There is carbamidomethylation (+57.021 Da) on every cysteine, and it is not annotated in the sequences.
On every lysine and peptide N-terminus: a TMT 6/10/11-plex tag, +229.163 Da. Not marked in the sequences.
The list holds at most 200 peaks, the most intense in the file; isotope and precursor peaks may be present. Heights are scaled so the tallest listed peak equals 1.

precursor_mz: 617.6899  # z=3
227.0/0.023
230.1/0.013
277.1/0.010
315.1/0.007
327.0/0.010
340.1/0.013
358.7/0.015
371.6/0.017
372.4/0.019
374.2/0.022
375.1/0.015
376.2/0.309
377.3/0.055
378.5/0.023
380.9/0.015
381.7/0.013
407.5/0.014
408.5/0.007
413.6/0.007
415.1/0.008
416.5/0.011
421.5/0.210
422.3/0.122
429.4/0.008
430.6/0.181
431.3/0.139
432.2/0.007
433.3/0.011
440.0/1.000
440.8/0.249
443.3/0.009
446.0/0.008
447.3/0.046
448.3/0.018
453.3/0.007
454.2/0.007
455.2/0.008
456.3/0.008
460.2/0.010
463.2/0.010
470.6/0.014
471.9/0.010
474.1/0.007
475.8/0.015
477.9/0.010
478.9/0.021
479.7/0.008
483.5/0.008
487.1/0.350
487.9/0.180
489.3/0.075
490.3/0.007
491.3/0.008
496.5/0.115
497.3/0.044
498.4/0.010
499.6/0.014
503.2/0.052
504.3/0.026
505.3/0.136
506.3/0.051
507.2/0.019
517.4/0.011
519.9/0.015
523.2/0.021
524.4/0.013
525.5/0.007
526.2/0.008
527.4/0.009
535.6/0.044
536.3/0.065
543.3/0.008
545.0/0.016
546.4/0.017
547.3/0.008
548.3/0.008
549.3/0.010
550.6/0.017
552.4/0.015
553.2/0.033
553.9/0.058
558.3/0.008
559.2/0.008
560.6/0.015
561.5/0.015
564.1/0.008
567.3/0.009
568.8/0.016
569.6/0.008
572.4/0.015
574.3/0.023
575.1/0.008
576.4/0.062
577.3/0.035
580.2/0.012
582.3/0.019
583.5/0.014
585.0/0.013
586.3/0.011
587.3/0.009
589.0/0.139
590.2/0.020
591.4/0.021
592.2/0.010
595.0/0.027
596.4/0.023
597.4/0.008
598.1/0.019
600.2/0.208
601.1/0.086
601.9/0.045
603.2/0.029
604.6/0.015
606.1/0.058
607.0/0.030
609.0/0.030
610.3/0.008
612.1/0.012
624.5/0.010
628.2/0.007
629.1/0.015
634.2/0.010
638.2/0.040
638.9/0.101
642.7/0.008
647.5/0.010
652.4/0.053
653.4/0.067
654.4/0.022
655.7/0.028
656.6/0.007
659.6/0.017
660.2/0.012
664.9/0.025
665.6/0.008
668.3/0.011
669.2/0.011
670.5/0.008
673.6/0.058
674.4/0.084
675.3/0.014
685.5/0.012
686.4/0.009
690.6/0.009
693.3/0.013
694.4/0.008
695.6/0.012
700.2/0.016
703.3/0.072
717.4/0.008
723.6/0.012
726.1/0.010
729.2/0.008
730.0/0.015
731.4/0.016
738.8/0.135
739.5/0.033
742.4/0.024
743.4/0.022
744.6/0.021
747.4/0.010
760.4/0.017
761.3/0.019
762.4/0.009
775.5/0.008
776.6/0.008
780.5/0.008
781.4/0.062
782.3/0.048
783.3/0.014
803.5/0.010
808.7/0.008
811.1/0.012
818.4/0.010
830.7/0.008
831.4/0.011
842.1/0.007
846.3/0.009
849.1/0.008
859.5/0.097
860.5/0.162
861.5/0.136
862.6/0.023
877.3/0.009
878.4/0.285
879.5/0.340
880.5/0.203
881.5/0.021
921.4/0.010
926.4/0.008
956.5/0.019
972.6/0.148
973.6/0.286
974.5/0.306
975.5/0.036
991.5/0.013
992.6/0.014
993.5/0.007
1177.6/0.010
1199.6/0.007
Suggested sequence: MQLGTVLPEFEK via the M+1 peak (90%)
Modified residues: only the fixed ones
Intensity explained: 47%
Bond coverage: 8 of 11
Stretches of unproven order: M1-Q2, L3-G4, T5-V6
Peak assignments: 376.2 y1+ +K, 505.3 y2+ +E, 652.4 y3+ +F, 781.4 y4+ +E, 878.4 y5+ +P, 440.0 y5++, 496.5 y6++ +L, 596.4 y8++ +TV, 489.3 b2+ +MQ, 859.5 b6+, 430.6 b6++, 972.6 b7+ +L, 487.1 b7++, 600.2 b9++ +PE, 860.5 y5-H2O+, 973.6 y6-H2O+, 974.5 y6-NH3+, 742.4 b5-H2O+, 421.5 b6-H2O++, 574.3 a3+, 377.3 y1+ isotope, 490.3 b2+ isotope, 506.3 y2+ isotope, 975.5 y6-NH3+ isotope

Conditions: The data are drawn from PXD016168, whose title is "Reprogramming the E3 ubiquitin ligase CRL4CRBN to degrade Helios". Organism(s): Homo sapiens. The sample: run type: fraction series; strain: Jurkat; material: cells; health: T-cell acute lymphoblastic leukemia cell line; time: 4 hours; tmt channels: vehicle (DMSO) x3, ALV1 1 µM, ALV2 1 µM; fraction: 2. The proteins were cleaved with trypsin. Fragmentation was carried out by CID, with Orbitrap Fusion Lumos as the instrument. Fragment m/z values are accurate only to about 0.5.